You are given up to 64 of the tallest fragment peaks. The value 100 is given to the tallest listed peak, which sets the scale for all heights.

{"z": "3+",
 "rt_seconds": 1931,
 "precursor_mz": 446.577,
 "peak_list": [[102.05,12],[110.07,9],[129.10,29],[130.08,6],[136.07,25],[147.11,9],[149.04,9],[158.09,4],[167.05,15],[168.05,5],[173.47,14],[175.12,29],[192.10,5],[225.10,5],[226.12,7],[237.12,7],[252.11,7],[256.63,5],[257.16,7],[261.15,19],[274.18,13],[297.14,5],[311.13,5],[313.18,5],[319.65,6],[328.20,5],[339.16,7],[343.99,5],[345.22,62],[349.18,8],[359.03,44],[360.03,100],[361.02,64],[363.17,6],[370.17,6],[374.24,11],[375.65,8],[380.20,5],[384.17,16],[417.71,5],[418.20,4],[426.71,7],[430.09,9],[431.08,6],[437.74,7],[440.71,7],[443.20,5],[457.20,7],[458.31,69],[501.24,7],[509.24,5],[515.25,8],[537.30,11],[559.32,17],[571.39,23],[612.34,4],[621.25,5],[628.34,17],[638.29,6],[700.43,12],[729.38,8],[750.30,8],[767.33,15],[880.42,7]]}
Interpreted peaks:
102.05 imm E
110.07 imm H
158.09 y1-NH3
175.12 y1
226.12 b2-NH3
257.16 y2-NH3
274.18 y2
311.13 b5-NH3²⁺
319.65 b5²⁺
328.20 y3-NH3
345.22 y3
363.17 b3-NH3
375.65 b6-NH3²⁺
380.20 b3
384.17 b6²⁺
440.71 b7²⁺
458.31 y4
509.24 b4
571.39 y5
621.25 b5-NH3
638.29 b5
700.43 y6
750.30 b6-NH3
767.33 b6
880.42 b7
Likeliest peptide: KNHEEELLAVR (0.99)
Monoisotopic mass: 1336.7099 Da
Share of listed intensity explained: 40%
Bonds covered: 8 of 10
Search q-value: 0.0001
Protein match: Type I cytoskeletal 13-like protein (ROHU_035635, A0A498LA53)
Taxon: Labeo rohita
Observed mass: 1336.709 Da
Residues whose order the peaks leave open: K1-H3

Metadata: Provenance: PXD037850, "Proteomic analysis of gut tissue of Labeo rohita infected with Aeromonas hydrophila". The sample material stems from Labeo rohita. Conditions of this sample: material: intestine tissue; treatment: vehicle (PBS injection); time: 48 hours post infection. Digested with trypsin. Instrument and fragmentation method: Orbitrap Fusion, HCD.